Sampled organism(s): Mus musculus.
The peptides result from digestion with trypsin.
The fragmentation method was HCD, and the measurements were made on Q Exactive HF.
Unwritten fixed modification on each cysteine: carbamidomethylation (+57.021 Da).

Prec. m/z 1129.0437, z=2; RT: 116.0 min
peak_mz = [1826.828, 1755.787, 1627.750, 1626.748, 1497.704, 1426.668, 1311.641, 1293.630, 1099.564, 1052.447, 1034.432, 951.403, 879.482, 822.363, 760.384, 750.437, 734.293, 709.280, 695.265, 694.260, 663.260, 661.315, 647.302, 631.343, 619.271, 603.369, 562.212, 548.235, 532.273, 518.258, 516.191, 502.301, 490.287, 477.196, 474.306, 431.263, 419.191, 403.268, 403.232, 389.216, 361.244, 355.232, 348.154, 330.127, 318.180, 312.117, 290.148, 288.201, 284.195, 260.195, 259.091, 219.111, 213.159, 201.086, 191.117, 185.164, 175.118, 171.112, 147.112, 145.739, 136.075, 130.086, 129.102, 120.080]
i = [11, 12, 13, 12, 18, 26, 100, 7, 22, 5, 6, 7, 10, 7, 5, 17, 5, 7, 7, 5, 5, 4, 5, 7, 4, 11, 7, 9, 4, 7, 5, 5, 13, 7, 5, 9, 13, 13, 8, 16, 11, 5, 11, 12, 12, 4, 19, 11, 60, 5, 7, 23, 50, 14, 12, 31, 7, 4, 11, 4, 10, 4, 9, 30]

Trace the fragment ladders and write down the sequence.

Precursor at m/z 1129.0437 and 2+, hence neutral mass 2256.073 Da.

y fragments, read from the C-terminus, starting with one water and one proton (19.018):
y1 147.112: +128.094 = K
y2 260.195: +113.083 = L/I
y3 361.244: +101.049 = T
y4 490.287: +129.043 = E
y5 603.369: +113.082 = L/I
y6 750.437: +147.068 = F
y7 879.482: +129.045 = E
y9 1099.564: +220.082 = possibly G + Y
y11 1311.641: +212.077 = possibly D + P
y12 1426.668: +115.027 = D
y13 1497.704: +71.036 = A
y14 1626.748: +129.044 = E
y15 1755.787: +129.039 = E
y16 1826.828: +71.041 = A
Interval from the last y ion to the full peptide (MH+): 430.25 = a gap of unknown composition

In the b series, reading runs from the N-terminus and begins at a proton (1.007):
b2 213.159: +212.152 = possibly L/I + V
b3 284.195: +71.036 = A
b4 431.263: +147.068 = F
b5 502.301: +71.038 = A
b6 631.343: +129.042 = E
b7 760.384: +129.041 = E

Putting the steps together: [212.152 Da]AFAEEAD[212.077 Da][220.082 Da]EFLETLK. This is not a full sequence. Leu and Ile weigh the same, so both are written L.

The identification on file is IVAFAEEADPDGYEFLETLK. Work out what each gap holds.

The gap of 212.152 is IV, calculated 212.152.
The gap of 212.077 is PD, calculated 212.080.
The gap of 220.082 is GY, calculated 220.085.
Peptide mass: 2256.084 Da (calculated).

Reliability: confident
Peak identities: 147.11 y1 +K; 260.20 y2 +L; 361.24 y3 +T; 490.29 y4 +E; 603.37 y5 +L; 750.44 y6 +F; 879.48 y7 +E; 1099.56 y9 +GY; 1311.64 y11 +PD; 1426.67 y12 +D; 1497.70 y13 +A; 1626.75 y14 +E; 1755.79 y15 +E; 1826.83 y16 +A; 213.16 b2 +IV; 284.20 b3 +A; 431.26 b4 +F; 502.30 b5 +A; 631.34 b6 +E; 760.38 b7 +E; 129.10 y1-H2O; 130.09 y1-NH3; 1293.63 y11-H2O; 185.16 a2; 403.27 a4; 474.31 a5; 171.11 VA internal; 191.12 AF-CO internal; 201.09 AE internal; 219.11 AF internal; 259.09 EE internal; 290.15 AFA internal; 312.12 AEE-H2O internal; 318.18 VAF internal; 330.13 AEE internal; 348.15 FAE internal; 389.22 VAFA internal; 419.19 AFAE internal; 477.20 FAEE internal; 562.21 PDGYE internal; 709.28 PDGYEF internal; 120.08 Imm-F; 136.08 Imm-Y; 1627.75 y14 isotope